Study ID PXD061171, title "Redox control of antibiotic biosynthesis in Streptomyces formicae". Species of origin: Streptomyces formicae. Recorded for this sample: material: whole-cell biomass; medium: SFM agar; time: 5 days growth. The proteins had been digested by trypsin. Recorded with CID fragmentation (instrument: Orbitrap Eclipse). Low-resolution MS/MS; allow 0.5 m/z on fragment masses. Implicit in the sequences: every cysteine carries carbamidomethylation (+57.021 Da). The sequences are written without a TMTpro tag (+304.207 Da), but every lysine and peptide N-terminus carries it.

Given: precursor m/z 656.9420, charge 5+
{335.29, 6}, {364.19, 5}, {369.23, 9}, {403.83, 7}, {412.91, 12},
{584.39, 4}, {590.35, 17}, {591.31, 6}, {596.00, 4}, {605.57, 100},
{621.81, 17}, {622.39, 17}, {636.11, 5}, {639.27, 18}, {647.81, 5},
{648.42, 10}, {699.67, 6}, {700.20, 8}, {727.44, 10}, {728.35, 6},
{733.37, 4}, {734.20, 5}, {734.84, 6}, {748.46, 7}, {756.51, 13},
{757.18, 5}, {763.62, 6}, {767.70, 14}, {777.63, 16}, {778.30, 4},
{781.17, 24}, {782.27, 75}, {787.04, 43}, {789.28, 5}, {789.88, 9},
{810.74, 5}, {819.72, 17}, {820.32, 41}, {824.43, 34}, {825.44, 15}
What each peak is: y6+ at 590.35; y7+ +H at 727.44; y8+ +P at 824.43; y8++ at 412.91; b15+++ at 787.04; y12-H2O++ at 648.42; y6+ M+1 at 591.31; y7+ M+1 at 728.35; y8+ M+1 at 825.44
Best match: NRPEYTGCVKPGETCVPHGSTAVR
How sure: fairly high
Close rivals: nothing close
Theoretical neutral mass: 3279.6738 Da
Precursor mass error: -0.1 ppm
Bonds covered: 4 of 23
Source protein: N-acetylmuramoyl-L-alanine amidase (KY5_7686c, A0A291QMJ0)
Position in protein: 463-486
Species: Streptomyces formicae
Order not shown by the fragments: N1-C15, G19-R24